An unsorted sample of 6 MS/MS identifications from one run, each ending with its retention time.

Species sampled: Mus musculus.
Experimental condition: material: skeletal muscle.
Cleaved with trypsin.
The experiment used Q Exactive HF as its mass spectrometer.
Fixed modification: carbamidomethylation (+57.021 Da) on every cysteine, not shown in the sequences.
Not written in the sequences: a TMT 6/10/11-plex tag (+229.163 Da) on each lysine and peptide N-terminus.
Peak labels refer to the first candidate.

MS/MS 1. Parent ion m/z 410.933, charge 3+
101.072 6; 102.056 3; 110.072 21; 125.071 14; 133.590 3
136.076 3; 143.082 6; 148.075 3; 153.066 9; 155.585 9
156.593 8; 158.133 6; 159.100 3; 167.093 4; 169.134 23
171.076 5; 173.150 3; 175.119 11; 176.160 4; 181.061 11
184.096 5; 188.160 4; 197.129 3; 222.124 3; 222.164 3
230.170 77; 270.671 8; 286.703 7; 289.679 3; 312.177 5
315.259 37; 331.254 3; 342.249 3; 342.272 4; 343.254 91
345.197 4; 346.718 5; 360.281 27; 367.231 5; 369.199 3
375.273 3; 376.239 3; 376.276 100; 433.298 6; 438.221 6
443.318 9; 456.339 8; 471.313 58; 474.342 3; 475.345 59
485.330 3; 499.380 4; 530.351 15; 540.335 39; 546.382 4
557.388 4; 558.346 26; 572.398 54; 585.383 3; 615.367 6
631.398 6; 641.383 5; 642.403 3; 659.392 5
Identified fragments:
- 101.072: imm. Q
- 169.134: internal-PV-CO
- 197.129: internal-PV
- 230.170: cleaved tag
- 286.703: y3 2+
- 315.259: a1
- 343.254: b1
- 376.276: y1
- 443.318: a2
- 471.313: b2
- 475.345: y2
- 530.351: a3
- 540.335: b3-H2O
- 558.346: b3
- 572.398: y3
- 631.398: a4
- 641.383: b4-H2O
- 659.392: b4
Suggested sequence: IQSTPVK [very high, 99%]
Recorded at 36.1 min

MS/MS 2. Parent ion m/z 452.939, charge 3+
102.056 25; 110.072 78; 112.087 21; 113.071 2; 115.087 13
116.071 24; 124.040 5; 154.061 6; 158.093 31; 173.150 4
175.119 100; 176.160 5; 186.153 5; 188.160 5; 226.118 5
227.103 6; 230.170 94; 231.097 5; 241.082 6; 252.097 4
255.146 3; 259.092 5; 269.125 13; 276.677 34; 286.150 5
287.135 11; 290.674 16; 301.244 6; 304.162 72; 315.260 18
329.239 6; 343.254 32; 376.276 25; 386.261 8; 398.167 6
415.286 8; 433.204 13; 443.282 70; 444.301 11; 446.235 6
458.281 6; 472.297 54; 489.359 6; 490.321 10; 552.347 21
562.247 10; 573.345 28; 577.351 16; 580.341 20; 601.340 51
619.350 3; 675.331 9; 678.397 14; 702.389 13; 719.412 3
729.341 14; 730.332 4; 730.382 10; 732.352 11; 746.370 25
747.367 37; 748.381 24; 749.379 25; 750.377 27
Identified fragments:
- 110.072: imm. H
- 230.170: cleaved tag
- 290.674: b4 2+
- 301.244: a1
- 329.239: b1
- 376.276: y1
- 386.261: b2
- 415.286: a3
- 443.282: b3
- 490.321: y2
- 552.347: a4
- 577.351: y3
- 580.341: b4
- 678.397: y4
Suggested sequence: VGGHVTSNK [very high, 99%]
Recorded at 23.1 min

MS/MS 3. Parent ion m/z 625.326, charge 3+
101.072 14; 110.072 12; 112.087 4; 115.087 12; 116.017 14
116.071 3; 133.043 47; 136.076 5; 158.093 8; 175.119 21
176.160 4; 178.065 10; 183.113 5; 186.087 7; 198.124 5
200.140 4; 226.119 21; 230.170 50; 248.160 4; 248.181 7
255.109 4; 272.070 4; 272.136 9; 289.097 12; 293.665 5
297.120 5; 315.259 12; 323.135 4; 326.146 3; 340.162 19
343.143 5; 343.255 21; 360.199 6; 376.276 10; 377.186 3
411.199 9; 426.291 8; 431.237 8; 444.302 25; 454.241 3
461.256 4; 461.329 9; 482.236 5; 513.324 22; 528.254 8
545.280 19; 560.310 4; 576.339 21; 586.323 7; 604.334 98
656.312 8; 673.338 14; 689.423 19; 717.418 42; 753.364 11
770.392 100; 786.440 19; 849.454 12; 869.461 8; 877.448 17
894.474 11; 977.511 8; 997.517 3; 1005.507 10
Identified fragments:
- 101.072: imm. Q
- 112.087: imm. R-NH3
- 133.043: imm. C(cam)
- 158.093: y1-NH3
- 175.119: y1
- 186.087: internal-NA
- 198.124: internal-PQ-CO
- 226.119: internal-PQ
- 230.170: cleaved tag
- 272.136: y2-NH3
- 289.097: internal-CQ
- 315.259: a1
- 340.162: internal-PQN
- 343.255: b1
- 360.199: y3
- 377.186: y7-NH3 2+
- 411.199: internal-PQNA
- 426.291: b2-H2O
- 431.237: y4
- 444.302: b2
- 482.236: internal-PQNAA
- 528.254: y5-NH3
- 545.280: y5
- 576.339: a3
- 586.323: b3-H2O
- 604.334: b3
- 656.312: y6-NH3
- 673.338: y6
- 689.423: a4
- 717.418: b4
- 753.364: y7-NH3
- 770.392: y7
- 849.454: a5
- 869.461: y8
- 877.448: b5
- 977.511: a6
- 997.517: y9
- 1005.507: b6
Suggested sequence: ITCLCQVPQNAANR [very high, 99%]
Recorded at 43.2 min

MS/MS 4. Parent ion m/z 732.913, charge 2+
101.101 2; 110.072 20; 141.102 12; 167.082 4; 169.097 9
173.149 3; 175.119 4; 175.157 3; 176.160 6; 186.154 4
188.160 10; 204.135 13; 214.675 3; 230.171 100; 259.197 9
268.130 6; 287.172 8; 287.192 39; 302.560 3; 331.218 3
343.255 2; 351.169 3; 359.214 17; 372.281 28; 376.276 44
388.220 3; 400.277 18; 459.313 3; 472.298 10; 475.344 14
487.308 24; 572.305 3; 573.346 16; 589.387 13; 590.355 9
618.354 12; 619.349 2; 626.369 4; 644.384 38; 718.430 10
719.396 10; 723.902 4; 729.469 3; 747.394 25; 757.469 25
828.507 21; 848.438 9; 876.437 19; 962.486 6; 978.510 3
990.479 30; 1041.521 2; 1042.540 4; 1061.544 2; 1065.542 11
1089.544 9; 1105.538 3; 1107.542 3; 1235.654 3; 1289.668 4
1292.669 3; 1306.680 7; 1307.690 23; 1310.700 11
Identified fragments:
- 230.171: cleaved tag
- 259.197: a1
- 287.192: b1
- 372.281: a2
- 376.276: y1
- 400.277: b2
- 459.313: a3
- 475.344: y2
- 487.308: b3
- 589.387: y3
- 590.355: a4
- 618.354: b4
- 718.430: y4
- 719.396: a5
- 723.902: parent-H2O 2+
- 747.394: b5
- 848.438: a6
- 876.437: b6
- 962.486: a7
- 978.510: y6
- 990.479: b7
- 1061.544: a8
- 1065.542: y7
- 1089.544: b8
Suggested sequence: GISMEENVK [very high, 99%]
Recorded at 43.8 min

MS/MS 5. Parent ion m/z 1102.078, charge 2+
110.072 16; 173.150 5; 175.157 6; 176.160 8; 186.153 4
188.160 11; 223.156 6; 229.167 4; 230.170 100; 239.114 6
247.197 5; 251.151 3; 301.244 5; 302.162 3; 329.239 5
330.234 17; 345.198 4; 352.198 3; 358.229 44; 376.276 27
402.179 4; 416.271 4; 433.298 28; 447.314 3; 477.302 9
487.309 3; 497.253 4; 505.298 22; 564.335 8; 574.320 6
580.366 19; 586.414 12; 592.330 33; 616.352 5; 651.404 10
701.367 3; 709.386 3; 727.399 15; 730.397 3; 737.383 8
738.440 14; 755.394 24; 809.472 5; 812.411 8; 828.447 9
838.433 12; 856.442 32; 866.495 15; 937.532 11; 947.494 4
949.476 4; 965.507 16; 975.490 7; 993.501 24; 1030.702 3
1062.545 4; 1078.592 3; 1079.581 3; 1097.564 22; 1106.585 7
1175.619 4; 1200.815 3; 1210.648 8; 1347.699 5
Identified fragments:
- 110.072: imm. H
- 223.156: internal-HI-CO
- 230.170: cleaved tag
- 239.114: internal-TH
- 251.151: internal-HI
- 330.234: a1
- 352.198: internal-THI
- 358.229: b1
- 376.276: y1
- 402.179: internal-YTH
- 416.271: y2-NH3
- 433.298: y2
- 477.302: a2
- 505.298: b2
- 564.335: a3
- 574.320: b3-H2O
- 580.366: y3
- 592.330: b3
- 651.404: y4
- 727.399: a4
- 737.383: b4-H2O
- 738.440: y5
- 755.394: b4
- 809.472: y6
- 828.447: a5
- 838.433: b5-H2O
- 856.442: b5
- 866.495: y7
- 937.532: y8
- 965.507: a6
- 975.490: b6-H2O
- 993.501: b6
- 1078.592: a7
- 1097.564: y9
- 1106.585: b7
- 1210.648: y10
- 1347.699: y11
Suggested sequence: QFSYTHICAGASAFGK [very high, 99%]
Recorded at 51.7 min

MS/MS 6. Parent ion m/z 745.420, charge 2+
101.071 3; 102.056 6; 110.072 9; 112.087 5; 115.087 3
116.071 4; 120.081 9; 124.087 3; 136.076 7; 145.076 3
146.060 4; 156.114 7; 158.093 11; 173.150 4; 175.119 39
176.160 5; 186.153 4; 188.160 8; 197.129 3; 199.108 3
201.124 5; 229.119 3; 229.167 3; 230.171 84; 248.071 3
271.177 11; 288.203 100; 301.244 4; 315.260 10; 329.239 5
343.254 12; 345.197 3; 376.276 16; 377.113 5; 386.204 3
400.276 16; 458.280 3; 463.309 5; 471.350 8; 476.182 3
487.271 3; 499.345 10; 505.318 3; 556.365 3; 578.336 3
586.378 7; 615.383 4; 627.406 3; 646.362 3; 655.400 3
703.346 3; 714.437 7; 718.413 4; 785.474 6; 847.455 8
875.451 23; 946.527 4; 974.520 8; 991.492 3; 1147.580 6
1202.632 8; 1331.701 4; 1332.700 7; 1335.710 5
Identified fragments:
- 102.056: imm. E
- 112.087: imm. R-NH3
- 158.093: y1-NH3
- 175.119: y1
- 201.124: internal-EV-CO
- 229.119: internal-EV
- 230.171: cleaved tag
- 248.071: internal-SC
- 271.177: y2-NH3
- 288.203: y2
- 315.260: a1
- 343.254: b1
- 377.113: internal-SCE
- 386.204: y3-NH3
- 400.276: b2
- 471.350: a3
- 476.182: internal-VSCE
- 499.345: b3
- 586.378: b4
- 615.383: y5
- 847.455: a6
- 875.451: b6
- 946.527: a7
- 974.520: b7
- 991.492: y8
- 1147.580: y10
- 1202.632: b9
Suggested sequence: LGVSCEVIDLR [very high, 99%]
Recorded at 65.9 min